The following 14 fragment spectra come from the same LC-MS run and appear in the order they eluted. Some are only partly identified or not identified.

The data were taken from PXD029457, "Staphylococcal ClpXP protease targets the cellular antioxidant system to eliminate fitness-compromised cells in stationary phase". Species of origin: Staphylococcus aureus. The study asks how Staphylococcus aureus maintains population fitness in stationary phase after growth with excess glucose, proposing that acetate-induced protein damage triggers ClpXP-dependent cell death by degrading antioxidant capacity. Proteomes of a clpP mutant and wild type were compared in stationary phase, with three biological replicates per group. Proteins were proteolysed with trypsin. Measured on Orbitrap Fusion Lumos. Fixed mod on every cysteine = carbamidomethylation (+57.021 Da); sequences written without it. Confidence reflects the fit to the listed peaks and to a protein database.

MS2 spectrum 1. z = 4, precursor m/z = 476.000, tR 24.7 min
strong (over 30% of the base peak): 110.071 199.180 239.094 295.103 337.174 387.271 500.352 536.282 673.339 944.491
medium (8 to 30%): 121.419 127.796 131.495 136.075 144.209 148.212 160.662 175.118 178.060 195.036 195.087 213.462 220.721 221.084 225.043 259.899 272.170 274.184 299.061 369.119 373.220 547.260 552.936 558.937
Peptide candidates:
1) LIGHGQDHVGTLHYTPR [very likely, 90%]
Mods: none; Molecular formula: C84H129N27O24; Share of listed intensity explained: 49%; Protein match: ATP-dependent Clp protease ATP-binding subunit ClpC (clpC, Q99W78)
Marked peaks:
110.071	imm H
136.075	imm Y
175.118	y1
195.087	internal GH
199.180	a2
272.170	y2
337.174	y5²⁺
373.220	y3
536.282	y4
558.937	y15³⁺
673.339	y5
944.491	y8

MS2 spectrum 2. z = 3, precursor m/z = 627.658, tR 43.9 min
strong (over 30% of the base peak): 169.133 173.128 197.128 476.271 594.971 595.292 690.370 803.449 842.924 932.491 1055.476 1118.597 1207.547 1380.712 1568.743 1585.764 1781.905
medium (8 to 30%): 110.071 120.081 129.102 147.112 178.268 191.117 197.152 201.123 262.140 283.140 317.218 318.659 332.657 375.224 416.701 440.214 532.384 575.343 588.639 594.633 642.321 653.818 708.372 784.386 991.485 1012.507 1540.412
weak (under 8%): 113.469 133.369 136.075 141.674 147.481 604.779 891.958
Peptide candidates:
1) VPVQDSHSVEIDVTLDK [near certain, 99%]
Mods: none; Molecular formula: C81H133N21O30; Share of listed intensity explained: 60%
Marked peaks:
110.071	imm H
129.102	y1-H2O
147.112	y1
169.133	a2
173.128	internal VT-CO
197.128	b2
201.123	internal VT
262.140	y2
375.224	y3
416.701	b8-H2O²⁺
440.214	internal PVQD
476.271	y4
575.343	y5
594.633	y16³⁺
594.971	y16³⁺ M+1
653.818	b12²⁺
690.370	y6
784.386	y14-H2O²⁺
803.449	y7
842.924	y15²⁺
932.491	y8
1118.597	y10
1568.743	y14-NH3
1585.764	y14
1781.905	y16

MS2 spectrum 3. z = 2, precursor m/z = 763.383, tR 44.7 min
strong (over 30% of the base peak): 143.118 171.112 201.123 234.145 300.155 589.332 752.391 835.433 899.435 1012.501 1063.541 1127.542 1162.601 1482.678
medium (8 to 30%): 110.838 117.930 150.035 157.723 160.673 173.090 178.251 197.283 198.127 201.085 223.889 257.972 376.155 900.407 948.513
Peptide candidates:
1) VAEVDIM[Oxidation]YGQGISK [near certain, 99%]
Mods: oxidation on M7; Molecular formula: C66H108N16O23S; Share of listed intensity explained: 76%
Marked peaks:
143.118	a2
171.112	b2
201.085	internal AE
201.123	internal IS
234.145	y2
300.155	b3
376.155	internal DIM[Oxidation]
589.332	y6
752.391	y7
835.433	y8-CH4SO
899.435	y8
948.513	y9-CH4SO
1012.501	y9
1063.541	y10-CH4SO
1127.542	y10

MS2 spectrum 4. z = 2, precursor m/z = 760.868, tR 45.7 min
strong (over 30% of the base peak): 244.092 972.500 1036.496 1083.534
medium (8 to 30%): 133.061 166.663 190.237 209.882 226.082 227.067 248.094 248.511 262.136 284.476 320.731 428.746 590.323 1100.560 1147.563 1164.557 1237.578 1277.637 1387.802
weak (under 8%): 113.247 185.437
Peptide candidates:
1) DQIQGELM[Oxidation]QSLDK [very likely, 90%]
Mods: oxidation on M8; Molecular formula: C62H105N17O25S; Share of listed intensity explained: 61%
Marked peaks:
226.082	b2-H2O
227.067	b2-NH3
244.092	b2
262.136	y2
972.500	y9-CH4SO
1036.496	y9
1100.560	y10-CH4SO
1164.557	y10
1277.637	y11

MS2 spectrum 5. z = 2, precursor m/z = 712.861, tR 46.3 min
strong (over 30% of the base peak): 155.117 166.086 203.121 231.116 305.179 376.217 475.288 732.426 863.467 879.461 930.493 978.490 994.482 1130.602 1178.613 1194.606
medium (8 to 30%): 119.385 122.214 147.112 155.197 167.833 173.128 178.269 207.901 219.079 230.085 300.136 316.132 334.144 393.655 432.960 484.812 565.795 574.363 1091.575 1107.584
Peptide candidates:
1) VM[Oxidation]SLDMGTVVAGTK [very likely, 90%]
2) VMSLDM[Oxidation]GTVVAGTK [long shot, 5%]
Mods: oxidation on M2; Molecular formula: C59H105N15O21S2; Share of listed intensity explained: 40%; Protein match: ATP-dependent Clp protease ATP-binding subunit ClpC (clpC, Q99W78)
Marked peaks, taking the likeliest candidate:
147.112	y1
305.179	y3
316.132	b3-H2O
334.144	b3
376.217	y4
475.288	y5
574.363	y6
732.426	y8
863.467	y9
978.490	y10
1091.575	y11
1178.613	y12

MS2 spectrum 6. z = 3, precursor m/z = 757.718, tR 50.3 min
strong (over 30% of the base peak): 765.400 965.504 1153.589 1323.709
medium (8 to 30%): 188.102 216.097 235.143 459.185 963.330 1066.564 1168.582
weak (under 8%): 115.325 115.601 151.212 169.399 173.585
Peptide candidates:
1) NTNEVYVQGLSTSLPEHVQR [very likely, 90%]
Mods: none; Molecular formula: C97H155N29O34; Share of listed intensity explained: 82%; Protein match: tRNA uridine 5-carboxymethylaminomethyl modification enzyme MnmG (mnmG, P64229)
Marked peaks:
188.102	a2
216.097	b2
459.185	b4
765.400	y6
965.504	y8
1066.564	y9
1153.589	y10
1323.709	y12

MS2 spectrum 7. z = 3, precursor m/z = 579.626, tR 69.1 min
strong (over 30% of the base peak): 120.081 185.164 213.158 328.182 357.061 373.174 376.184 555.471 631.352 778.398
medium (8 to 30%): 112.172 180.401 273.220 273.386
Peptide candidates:
1) VIDFLQNEM[Oxidation]GATNIR [very likely, 90%]
Mods: oxidation on M9; Molecular formula: C74H121N21O25S; Share of listed intensity explained: 62%; Protein match: Isocitrate dehydrogenase [NADP] (icd, P65099)
Marked peaks:
120.081	imm F
185.164	a2
213.158	b2
328.182	b3
376.184	internal IDF
631.352	y6
778.398	y7

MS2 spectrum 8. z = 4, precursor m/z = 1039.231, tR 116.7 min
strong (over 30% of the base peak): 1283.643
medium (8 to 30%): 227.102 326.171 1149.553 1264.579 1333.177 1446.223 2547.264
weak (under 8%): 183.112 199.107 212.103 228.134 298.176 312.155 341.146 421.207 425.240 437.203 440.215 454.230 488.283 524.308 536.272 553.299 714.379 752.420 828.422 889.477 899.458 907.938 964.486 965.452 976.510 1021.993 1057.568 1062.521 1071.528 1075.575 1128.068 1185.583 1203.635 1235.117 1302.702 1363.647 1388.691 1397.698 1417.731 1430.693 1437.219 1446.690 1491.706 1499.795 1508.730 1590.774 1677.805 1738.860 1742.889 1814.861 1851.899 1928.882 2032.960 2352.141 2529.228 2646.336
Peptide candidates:
1) SNIECDTLILDNESTSDTIPYNEVFNDQISLEHEAK [toss-up, 60%]
2) other [toss-up, 40%]
Marked peaks:
1283.643	y11
1430.693	y12
2032.960	y17
Likely also present: INPEVPVDLVIDHSVQVDSYANPEALER, charge 3, m/z 1040.20; its peaks: b2 228.134, b4 454.230, y4 488.283, b5 553.299, y6 714.379, y7 828.422, y8 899.458, y9 1062.521, y10 1149.553, y11 1264.579, y12 1363.647, y13 1491.706, y14 1590.774, y15 1677.805, y16 1814.861

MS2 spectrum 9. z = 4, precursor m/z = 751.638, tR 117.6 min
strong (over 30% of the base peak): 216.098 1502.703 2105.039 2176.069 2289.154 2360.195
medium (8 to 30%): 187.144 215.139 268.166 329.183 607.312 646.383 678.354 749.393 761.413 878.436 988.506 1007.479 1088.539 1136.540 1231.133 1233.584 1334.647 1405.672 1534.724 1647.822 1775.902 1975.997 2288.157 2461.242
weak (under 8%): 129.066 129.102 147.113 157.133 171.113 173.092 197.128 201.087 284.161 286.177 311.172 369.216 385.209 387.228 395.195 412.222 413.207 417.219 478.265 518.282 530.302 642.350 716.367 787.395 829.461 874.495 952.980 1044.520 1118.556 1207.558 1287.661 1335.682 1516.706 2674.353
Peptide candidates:
1) TNLTLTAIAEAEKIEATDEDIDKELEK [near certain, 99%]
Mods: none; Molecular formula: C128H215N31O51; Share of listed intensity explained: 75%; Protein match: Trigger factor (tig, P66934)
Marked peaks:
129.102	y1-H2O
147.113	y1
173.092	internal TA
187.144	internal LT-CO
197.128	internal LT-H2O
201.087	internal AE
215.139	internal LT
216.098	b2
268.166	internal LTA-H2O
286.177	internal LTA
311.172	b3-H2O
329.183	b3
385.209	internal AIAE
387.228	internal TLTA
412.222	b4-H2O
413.207	b4-NH3
518.282	y4
646.383	y5
761.413	y6
787.395	y21³⁺
874.495	y7
952.980	y16²⁺
988.506	y17²⁺
1044.520	y18-NH3²⁺
1088.539	y19²⁺
1118.556	y9
1231.133	y22²⁺
1233.584	y10
1287.661	y23²⁺
1334.647	y11
1405.672	y12
1516.706	y13-H2O
1534.724	y13
1647.822	y14
1775.902	y15
1975.997	y17
2105.039	y18
2176.069	y19
2289.154	y20
2360.195	y21
2461.242	y22

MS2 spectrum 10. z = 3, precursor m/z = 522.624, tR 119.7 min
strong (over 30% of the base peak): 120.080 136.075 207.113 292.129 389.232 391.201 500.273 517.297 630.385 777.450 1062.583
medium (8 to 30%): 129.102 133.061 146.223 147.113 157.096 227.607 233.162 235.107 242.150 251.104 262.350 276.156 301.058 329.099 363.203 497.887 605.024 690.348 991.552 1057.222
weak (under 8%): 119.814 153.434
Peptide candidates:
1) AYGVIADVFIQIEK [near certain, 99%]
Mods: none; Molecular formula: C74H116N16O21; Share of listed intensity explained: 72%
Marked peaks:
120.080	imm F
129.102	y1-H2O
136.075	imm Y
147.113	y1
157.096	internal GV
207.113	a2
235.107	b2
242.150	internal IQ
276.156	y2
292.129	b3
363.203	a4
391.201	b4
500.273	y4-NH3
517.297	y4
630.385	y5
690.348	b7
777.450	y6
991.552	y8
1062.583	y9

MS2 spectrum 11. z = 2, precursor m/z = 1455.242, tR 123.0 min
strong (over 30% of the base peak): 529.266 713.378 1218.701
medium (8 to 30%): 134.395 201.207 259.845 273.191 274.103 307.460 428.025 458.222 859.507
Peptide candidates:
1) TGDIAIAAITSCTNTSNPYVMLGAGLVAK [toss-up, 60%]
2) other [toss-up, 40%]
Marked peaks:
274.103	b3
458.222	b5
713.378	b8
859.507	y9
1218.701	y12

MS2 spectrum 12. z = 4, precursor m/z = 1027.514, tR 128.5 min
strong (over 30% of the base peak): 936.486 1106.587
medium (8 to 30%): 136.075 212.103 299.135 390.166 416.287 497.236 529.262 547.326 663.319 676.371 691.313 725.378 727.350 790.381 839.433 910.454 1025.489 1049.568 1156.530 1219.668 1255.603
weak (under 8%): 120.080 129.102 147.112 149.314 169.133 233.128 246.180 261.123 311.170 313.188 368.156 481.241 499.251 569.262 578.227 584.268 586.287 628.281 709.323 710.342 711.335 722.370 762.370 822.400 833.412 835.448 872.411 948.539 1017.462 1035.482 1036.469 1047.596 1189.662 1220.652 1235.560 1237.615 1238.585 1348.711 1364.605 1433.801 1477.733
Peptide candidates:
1) LAQESPVNADMVIGVPNSSLSAASGYAEEIGLPYEMGLVK [very likely, 90%]
Mods: none; Molecular formula: C180H288N44O61S2; Share of listed intensity explained: 72%; Protein match: Amidophosphoribosyltransferase (purF, P65831)
Marked peaks:
129.102	y1-H2O
136.075	imm Y
147.112	y1
212.103	internal PN
233.128	internal PY-CO
246.180	y2
261.123	internal PY
299.135	internal PNS
311.170	internal PVN
313.188	b3
390.166	internal PYE
416.287	y4
497.236	internal PVNAD
499.251	internal PNSSL
529.262	b5
547.326	y5
578.227	internal PYEMG
676.371	y6
691.313	internal PYEMGL
725.378	b7
822.400	b8-NH3
839.433	b8
910.454	b9
936.486	y8
1025.489	b10
1049.568	y9
1106.587	y10
1156.530	b11
1219.668	y11
1238.585	b12-NH3
1255.603	b12
1348.711	y12

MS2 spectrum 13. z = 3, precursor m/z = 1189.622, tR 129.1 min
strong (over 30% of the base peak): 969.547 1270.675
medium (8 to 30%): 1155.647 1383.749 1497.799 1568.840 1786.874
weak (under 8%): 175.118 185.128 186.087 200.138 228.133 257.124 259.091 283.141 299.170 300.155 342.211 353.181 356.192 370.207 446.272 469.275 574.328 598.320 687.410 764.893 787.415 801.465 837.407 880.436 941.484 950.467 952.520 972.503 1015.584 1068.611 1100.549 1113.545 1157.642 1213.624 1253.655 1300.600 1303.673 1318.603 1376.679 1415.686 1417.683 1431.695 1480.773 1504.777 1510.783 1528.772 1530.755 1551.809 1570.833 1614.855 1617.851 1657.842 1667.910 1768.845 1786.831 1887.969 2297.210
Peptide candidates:
1) LNAAVEGTDLESKSIEEIVANLDSVPANIQTAVR [near certain, 99%]
Mods: none; Molecular formula: C152H256N42O56; Share of listed intensity explained: 88%; Protein match: Superoxide dismutase [Mn/Fe] 1 (sodA, P0A0J1)
Marked peaks:
175.118	y1
186.087	internal NA
200.138	a2
228.133	b2
257.124	internal NAA
259.091	internal EE
283.141	internal PAN
299.170	b3
300.155	internal AVE
342.211	a4
353.181	b4-NH3
356.192	internal NIQ
370.207	b4
446.272	y4
469.275	b5
574.328	y5
598.320	b6
687.410	y6
764.893	b15²⁺
801.465	y7
941.484	b18-H2O²⁺
950.467	b18²⁺
952.520	y9-NH3
969.547	y9
1068.611	y10
1113.545	b11
1155.647	y11
1253.655	y12-NH3
1270.675	y12
1383.749	y13
1415.686	b14
1431.695	b28-H2O²⁺
1480.773	y14-NH3
1497.799	y14
1510.783	b15-H2O
1528.772	b15
1551.809	y15-NH3
1568.840	y15
1657.842	b16
1667.910	y16
1768.845	b17-H2O
1786.874	b17
2297.210	b22

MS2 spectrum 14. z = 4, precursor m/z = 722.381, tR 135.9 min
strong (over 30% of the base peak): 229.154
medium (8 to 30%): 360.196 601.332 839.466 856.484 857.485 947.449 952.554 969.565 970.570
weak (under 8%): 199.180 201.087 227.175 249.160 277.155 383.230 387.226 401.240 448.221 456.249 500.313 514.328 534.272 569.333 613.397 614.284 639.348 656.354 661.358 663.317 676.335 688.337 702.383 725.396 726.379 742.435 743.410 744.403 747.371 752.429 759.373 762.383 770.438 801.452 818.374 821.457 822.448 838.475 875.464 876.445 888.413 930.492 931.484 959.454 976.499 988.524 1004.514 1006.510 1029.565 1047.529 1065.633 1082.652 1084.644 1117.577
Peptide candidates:
1) ILTLEEALQFINDDELVEVTPESIR [very likely, 90%]
Mods: none; Molecular formula: C128H208N30O45; Share of listed intensity explained: 12%
Marked peaks:
199.180	a2
227.175	b2
601.332	y5
702.383	y6
742.435	a7
752.429	b7-H2O
770.438	b7
801.452	y7
930.492	y8
1029.565	y9